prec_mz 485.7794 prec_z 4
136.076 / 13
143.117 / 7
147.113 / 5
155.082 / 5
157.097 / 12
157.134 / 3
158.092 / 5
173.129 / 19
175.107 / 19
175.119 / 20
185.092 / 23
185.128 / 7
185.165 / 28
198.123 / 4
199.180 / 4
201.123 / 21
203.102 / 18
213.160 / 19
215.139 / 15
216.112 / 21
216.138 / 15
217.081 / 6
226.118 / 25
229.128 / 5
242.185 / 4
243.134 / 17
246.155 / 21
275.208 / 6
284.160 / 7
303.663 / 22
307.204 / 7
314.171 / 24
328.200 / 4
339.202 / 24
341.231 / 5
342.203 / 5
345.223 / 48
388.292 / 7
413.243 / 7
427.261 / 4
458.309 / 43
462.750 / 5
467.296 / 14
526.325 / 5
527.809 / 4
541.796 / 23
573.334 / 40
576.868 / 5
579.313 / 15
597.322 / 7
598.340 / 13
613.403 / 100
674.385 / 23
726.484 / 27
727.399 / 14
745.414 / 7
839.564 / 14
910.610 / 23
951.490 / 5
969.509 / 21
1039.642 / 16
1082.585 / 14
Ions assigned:
175.119,y1 +R
246.155,y2 +A
345.223,y3 +V
458.309,y4 +L
573.334,y5 +D
674.385,y6 +T
745.414,y7 +A
969.509,b8
1082.585,b9 +L
541.796,b9^2
598.340,b10^2 +L
158.092,y1-NH3
229.128,y2-NH3
328.200,y3-NH3
727.399,y7-H2O
951.490,b8-H2O
Sequence: FKNHELSLLLATDLVAR
Posterior probability: 60%
Not ruled out: FKNHEISLLLATDLVAR (confidence 35%)
Leucine and isoleucine cannot be told apart here.
Likely co-fragmented peptide: TTVLEAILPQLKK/3 at m/z 485.30, with y1 147.113, b2 203.102, y2 275.208, y3 388.292, y5 613.403, y6 726.484, y7 839.564, y8 910.610, y9 1039.642

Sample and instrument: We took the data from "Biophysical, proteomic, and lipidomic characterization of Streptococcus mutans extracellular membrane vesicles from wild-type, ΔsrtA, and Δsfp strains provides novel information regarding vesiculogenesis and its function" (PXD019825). The sample derives from Streptococcus mutans serotype C. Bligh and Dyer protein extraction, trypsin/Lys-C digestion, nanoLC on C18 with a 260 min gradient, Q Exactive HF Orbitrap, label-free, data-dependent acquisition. Conditions of this sample: material: cytoplasmic membrane; medium: Terleckyj defined medium; genotype: wild type. Digestion of the proteins employed trypsin. For these measurements the instrument was Q Exactive HF.